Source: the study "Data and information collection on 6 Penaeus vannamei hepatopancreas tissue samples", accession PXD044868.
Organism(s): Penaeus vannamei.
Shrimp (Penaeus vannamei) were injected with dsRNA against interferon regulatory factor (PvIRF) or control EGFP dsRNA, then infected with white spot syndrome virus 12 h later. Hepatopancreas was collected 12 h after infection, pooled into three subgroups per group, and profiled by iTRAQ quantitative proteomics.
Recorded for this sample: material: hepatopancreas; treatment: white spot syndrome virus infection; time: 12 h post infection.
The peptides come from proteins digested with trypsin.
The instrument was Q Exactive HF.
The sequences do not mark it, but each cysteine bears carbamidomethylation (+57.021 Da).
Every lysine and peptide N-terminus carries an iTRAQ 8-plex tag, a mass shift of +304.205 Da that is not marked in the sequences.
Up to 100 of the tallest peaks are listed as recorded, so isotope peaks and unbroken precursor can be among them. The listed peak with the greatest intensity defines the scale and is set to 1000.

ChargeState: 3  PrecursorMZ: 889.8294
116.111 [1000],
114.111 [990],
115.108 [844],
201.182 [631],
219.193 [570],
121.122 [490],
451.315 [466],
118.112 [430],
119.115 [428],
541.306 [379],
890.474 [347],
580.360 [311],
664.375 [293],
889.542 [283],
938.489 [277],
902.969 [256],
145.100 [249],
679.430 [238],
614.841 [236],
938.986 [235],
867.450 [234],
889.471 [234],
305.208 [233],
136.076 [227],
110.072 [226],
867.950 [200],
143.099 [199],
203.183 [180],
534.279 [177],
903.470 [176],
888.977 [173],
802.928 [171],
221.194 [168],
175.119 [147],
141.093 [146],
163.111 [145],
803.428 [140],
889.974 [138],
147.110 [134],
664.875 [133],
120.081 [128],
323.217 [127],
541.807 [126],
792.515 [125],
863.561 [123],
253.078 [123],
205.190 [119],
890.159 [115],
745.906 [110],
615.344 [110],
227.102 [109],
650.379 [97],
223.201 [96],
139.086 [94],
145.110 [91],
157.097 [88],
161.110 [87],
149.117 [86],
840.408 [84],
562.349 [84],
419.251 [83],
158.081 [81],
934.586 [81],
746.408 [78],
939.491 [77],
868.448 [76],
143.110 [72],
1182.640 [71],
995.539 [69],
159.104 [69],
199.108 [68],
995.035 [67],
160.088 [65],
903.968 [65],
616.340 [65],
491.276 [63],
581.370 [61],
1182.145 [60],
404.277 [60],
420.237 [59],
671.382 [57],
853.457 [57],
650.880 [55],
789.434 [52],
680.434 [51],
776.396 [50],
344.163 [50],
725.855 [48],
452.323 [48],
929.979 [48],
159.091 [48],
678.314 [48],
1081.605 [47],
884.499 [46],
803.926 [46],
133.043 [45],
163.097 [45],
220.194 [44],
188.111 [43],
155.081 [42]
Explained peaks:
y1 +K 451.315
y2 +E 580.360
y3 +V 679.430
y4 +L 792.515
y5 +A 863.561
y6 +A 934.586
b1 +N 419.251
b2 +D 534.279
b4 +KD 1081.605
b4++ 541.306
b5++ +F 614.841
b6++ +V 664.375
b7++ +Y 745.906
b8++ +N 802.928
b9++ +E 867.450
b10++ +A 902.969
b11++ +A 938.489
b12++ +L 995.035
y2-H2O 562.349
b11-NH3++ 929.979
Y immonium 136.076
reporter 114.111
reporter 115.108
reporter 116.111
reporter 118.112
reporter 119.115
reporter 121.122
y1 isotope 452.323
b4++ isotope 541.807
b5++ isotope 615.344
b6++ isotope 664.875
y3 isotope 680.434
b7++ isotope 746.408
b8++ isotope 803.428
b8++ 2nd isotope 803.926
b9++ isotope 867.950
b9++ 2nd isotope 868.448
b10++ isotope 903.470
b10++ 2nd isotope 903.968
b11++ isotope 938.986
b11++ 2nd isotope 939.491
b12++ isotope 995.539
Best match: NDKDFVYNEAALVEK - 99%
Modified residues: only the fixed ones | Molecular formula: C99[13C]21H191N28[15N]3O36 | Monoisotopic mass: 2666.4684 Da | Matched intensity: 58% | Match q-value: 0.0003 | Protein: Uncharacterized protein (C7M84_012790, A0A3R7M792) | Position in protein: 261-275 | Species: Penaeus vannamei | Precursor neutral mass: 2666.466 Da | Order not shown by the fragments: K3-D4